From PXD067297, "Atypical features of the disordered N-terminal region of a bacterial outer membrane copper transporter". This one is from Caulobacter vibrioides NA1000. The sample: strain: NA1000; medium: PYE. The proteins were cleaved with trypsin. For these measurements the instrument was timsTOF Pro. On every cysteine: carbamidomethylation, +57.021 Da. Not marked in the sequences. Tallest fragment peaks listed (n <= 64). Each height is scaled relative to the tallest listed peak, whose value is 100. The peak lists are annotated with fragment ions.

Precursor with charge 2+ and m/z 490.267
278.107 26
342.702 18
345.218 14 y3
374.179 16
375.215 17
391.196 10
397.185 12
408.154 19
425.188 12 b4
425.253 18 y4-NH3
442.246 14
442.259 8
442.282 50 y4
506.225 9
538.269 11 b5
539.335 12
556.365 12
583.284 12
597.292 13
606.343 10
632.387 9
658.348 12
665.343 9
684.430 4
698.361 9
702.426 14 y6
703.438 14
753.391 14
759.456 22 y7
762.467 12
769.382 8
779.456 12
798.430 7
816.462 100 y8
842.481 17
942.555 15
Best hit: YGGFLPGIR
Posterior probability: 99%
Modified residues: none
Calculated mass: 978.5287 Da
Explained intensity: 41%